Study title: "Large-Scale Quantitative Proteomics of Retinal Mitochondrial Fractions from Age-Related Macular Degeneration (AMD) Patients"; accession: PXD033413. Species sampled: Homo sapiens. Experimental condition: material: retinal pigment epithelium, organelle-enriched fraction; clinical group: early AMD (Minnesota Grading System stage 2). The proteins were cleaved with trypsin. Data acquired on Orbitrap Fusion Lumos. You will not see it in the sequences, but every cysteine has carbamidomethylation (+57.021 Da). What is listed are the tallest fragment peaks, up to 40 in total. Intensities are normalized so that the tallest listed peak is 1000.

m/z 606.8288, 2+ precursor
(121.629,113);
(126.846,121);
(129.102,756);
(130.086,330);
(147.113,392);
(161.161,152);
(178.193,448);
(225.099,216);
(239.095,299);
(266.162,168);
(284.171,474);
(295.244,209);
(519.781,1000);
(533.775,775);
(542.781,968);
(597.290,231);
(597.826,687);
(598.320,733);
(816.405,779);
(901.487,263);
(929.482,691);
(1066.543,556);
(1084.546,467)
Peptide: KCLREEIHK
Posterior probability: 99%
Modified residues: only the fixed ones | Formula: C51H89N17O15S | Calculated mass: 1211.6445 Da | Explained intensity: 74% | Source protein: Transmembrane emp24 domain-containing protein 10 (TMED10, P49755) | Organism: Homo sapiens | Measured neutral mass: 1211.643 Da
Labelled peaks: 129.102 (y1-H2O+); 130.086 (y1-NH3+); 147.113 (y1+); 266.162 (y2-H2O+); 284.171 (y2+); 533.775 (b8++); 542.781 (y8++); 597.826 (parent-H2O++); 598.320 (parent-NH3++); 816.405 (b6+); 901.487 (a7+); 929.482 (b7+); 1066.543 (b8+); 1084.546 (y8+)